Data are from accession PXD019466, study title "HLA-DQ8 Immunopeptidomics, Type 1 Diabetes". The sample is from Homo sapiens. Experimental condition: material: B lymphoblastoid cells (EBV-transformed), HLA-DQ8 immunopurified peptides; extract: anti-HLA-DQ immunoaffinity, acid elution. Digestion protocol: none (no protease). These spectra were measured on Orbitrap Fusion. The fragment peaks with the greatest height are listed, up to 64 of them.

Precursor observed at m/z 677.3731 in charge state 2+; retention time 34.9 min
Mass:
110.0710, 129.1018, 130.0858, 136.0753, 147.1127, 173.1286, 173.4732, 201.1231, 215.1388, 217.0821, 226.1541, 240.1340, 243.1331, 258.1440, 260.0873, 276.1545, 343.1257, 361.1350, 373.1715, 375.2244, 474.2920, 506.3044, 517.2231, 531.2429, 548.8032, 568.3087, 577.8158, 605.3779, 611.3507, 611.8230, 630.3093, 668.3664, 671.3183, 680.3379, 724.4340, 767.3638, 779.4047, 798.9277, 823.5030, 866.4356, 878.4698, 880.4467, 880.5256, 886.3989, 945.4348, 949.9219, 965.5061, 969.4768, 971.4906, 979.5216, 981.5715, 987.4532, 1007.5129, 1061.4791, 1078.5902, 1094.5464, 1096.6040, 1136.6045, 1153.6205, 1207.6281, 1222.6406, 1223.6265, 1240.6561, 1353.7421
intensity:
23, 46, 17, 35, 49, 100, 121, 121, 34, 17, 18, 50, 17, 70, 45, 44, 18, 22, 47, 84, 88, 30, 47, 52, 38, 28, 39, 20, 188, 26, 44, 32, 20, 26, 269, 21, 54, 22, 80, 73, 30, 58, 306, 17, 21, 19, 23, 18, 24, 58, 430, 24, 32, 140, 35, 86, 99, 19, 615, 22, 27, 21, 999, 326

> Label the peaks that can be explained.
110.07	H immonium
129.10	y1-H2O
130.09	y1-NH3
147.11	y1
173.13	a2
201.12	b2
217.08	int. DT
240.13	b3-H2O
258.14	b3
260.09	int. SGD
276.15	y2
361.14	int. SGDT
373.17	b4
375.22	y3
474.29	y4
531.24	b6
548.80	y10^2
568.31	y11-H2O^2
611.35	y5
611.82	y12-H2O^2
630.31	b7
668.37	p-H2O^2
724.43	y6
823.50	y7
880.45	b9
880.53	y8
979.52	b10
981.57	y9
1078.59	b11
1096.60	y10
1153.62	y11
1207.63	b12
1222.64	y12-H2O
1223.63	y12-NH3
1240.66	y12
1353.74	p

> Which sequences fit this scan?
ISGDTGVIHVVEK (prob. 0.99)

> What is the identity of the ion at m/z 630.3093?
m/z 630.3093 corresponds to b7, i.e. the first 7 residues (ISGDTGV), charge 1+.

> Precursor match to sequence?
+1.2 ppm, based on a calculated m/z of 677.3723.